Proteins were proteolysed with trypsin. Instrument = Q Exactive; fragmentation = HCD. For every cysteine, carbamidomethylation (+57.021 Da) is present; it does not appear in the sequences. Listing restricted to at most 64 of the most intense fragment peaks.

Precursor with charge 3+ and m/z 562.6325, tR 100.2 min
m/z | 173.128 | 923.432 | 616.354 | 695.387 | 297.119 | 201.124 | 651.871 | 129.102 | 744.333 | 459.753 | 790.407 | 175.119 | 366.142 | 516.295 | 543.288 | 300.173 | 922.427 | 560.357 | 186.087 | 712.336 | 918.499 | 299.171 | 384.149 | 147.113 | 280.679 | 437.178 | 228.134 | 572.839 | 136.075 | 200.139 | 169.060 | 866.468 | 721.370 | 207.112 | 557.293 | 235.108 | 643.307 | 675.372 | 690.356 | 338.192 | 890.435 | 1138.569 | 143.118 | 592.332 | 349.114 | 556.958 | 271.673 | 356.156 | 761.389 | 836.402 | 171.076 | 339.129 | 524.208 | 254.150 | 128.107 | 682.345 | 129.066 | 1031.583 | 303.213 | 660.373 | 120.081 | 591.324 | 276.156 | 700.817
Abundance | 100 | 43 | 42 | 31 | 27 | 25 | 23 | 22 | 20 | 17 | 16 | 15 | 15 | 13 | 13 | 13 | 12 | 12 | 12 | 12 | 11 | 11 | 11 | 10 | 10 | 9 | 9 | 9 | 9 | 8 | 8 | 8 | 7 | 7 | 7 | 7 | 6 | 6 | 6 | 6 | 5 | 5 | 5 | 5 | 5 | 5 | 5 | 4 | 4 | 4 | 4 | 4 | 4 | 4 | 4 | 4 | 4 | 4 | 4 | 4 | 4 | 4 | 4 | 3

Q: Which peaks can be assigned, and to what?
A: 175.119 (y1 +R); 303.213 (y2 +K); 280.679 (y5²⁺ +GSI); 675.372 (y6 +D); 338.192 (y6²⁺); 790.407 (y7 +D); 918.499 (y8 +K); 459.753 (y8²⁺); 1031.583 (y9 +I); 516.295 (y9²⁺); 572.839 (y10²⁺ +L); 616.354 (y11²⁺ +S); 651.871 (y12²⁺ +A); 695.387 (y13²⁺ +S); 169.060 (b2 +(pyro)-QG); 297.119 (b3 +Q); 384.149 (b4 +S); 200.139 (y3-NH3²⁺); 271.673 (y5-H2O²⁺); 366.142 (b4-H2O); 437.178 (b5-H2O); 524.208 (b6-H2O); 356.156 (a4); 556.958 (precursor-NH3³⁺); 173.128 (int(SL-CO)); 186.087 (int(GQ)); 201.124 (int(SL)); 557.293 (precursor-NH3³⁺ 13C)

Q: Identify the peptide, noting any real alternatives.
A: (pyro)-QGQSASLIKDDGSIKR (prob. 99%)

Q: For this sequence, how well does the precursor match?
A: With a calculated m/z of 562.6321, the error comes to +0.7 ppm.

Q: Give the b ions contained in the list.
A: b2, b3 and b4.

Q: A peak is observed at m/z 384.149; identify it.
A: The signal at m/z 384.149 is annotated b4: the first 4 residues (QGQS), charge 1+.